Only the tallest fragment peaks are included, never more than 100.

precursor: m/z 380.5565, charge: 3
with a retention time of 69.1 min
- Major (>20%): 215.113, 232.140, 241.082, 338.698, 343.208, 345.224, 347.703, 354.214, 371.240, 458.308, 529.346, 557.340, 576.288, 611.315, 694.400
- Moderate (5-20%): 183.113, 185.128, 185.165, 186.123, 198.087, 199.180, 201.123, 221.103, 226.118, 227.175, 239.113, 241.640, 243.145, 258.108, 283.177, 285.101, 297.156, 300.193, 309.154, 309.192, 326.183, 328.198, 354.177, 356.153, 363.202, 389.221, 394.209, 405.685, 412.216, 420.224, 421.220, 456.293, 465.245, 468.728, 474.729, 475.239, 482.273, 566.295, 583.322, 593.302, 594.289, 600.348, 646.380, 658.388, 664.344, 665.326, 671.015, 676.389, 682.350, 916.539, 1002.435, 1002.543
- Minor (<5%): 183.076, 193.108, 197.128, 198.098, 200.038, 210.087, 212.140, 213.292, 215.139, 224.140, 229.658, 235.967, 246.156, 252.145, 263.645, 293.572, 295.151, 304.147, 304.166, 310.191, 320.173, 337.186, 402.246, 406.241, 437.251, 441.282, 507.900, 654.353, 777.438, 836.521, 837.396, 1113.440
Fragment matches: 232.14 y2; 345.22 y3; 458.31 y4; 229.66 y4^2+; 529.35 y5; 658.39 y6; 186.12 b2; 283.18 b3; 354.21 b4; 482.27 b5; 241.64 b5^2+; 611.32 b6; 682.35 b7; 215.11 y2-NH3; 328.20 y3-NH3; 441.28 y4-NH3; 337.19 b4-NH3; 465.25 b5-NH3; 593.30 b6-H2O; 594.29 b6-NH3; 297.16 b6-H2O^2+; 664.34 b7-H2O; 665.33 b7-NH3; 583.32 a6; 654.35 a7; 185.13 int(AL); 199.18 int(LL-CO); 226.12 int(GPA); 227.18 int(LL); 258.11 int(QE); 354.18 int(GPAQ)
Peptide call: KGPAQEALLGR [99%]
Chemical formula: C49H86N16O15 | Backbone bonds with an ion: 8 of 10 | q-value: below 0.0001 | From protein: Tetratricopeptide repeat protein (CT0071, Q8KG97) | Location: 114-124 | Species: Chlorobaculum tepidum

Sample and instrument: Species sampled: Chlorobaculum tepidum TLS. Sample conditions: material: whole cell lysate; time: 40 hours post incubation. Proteins were subjected to digestion with trypsin. Fragmentation = HCD.